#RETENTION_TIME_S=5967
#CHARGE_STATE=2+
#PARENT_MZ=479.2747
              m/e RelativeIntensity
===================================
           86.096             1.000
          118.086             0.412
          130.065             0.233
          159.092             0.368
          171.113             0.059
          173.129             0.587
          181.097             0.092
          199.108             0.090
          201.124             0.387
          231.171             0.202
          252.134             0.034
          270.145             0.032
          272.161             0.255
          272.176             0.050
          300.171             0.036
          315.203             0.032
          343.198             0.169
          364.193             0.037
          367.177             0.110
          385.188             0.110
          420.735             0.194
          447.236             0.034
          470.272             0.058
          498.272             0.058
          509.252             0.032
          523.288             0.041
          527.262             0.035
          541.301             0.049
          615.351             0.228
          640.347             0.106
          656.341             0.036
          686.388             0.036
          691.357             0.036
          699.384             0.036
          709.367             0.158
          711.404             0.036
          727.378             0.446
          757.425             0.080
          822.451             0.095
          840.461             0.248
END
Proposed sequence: SLAAPTWLV
Assignment confidence: confident, 99%
Could also be: none
Chemical formula: C46H72N10O12 | Monoisotopic mass: 956.5331 Da | Backbone bonds with an ion: 6 of 8 | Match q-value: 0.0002 | Species: Homo sapiens | Stretches of unproven order: S1-L2, P5-T6
Assignments:
m/z 86.096: imm(L/I)
m/z 118.086: y1
m/z 159.092: imm(W)
m/z 171.113: int(PT-CO)
m/z 173.129: a2
m/z 181.097: int(PT-H2O)
m/z 199.108: int(PT)
m/z 201.124: b2
m/z 231.171: y2
m/z 252.134: int(APT-H2O)
m/z 270.145: int(APT)
m/z 272.161: b3
m/z 272.176: int(WL-CO)
m/z 300.171: int(WL)
m/z 315.203: a4
m/z 343.198: b4
m/z 367.177: int(PTW-H2O)
m/z 385.188: int(PTW)
m/z 470.272: precursor-H2O(2+)
m/z 498.272: int(PTWL)
m/z 523.288: b6-H2O
m/z 541.301: b6
m/z 615.351: y5
m/z 686.388: y6
m/z 699.384: a7
m/z 709.367: b7-H2O
m/z 727.378: b7
m/z 757.425: y7
m/z 822.451: b8-H2O
m/z 840.461: b8

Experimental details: Species of origin: Homo sapiens. Experimental condition: run type: fraction series; strain: SK-N-MC expressing HLA-A*02:01; material: cells; health: Ewing sarcoma; treatment: interferon gamma; dose: 100 IU/mL; time: 24 h; extract: HLA class I peptides (bb7.2 immunoprecipitation); fraction: 2. There was no protease digestion in this experiment. How were the spectra acquired? On Orbitrap Fusion, using HCD.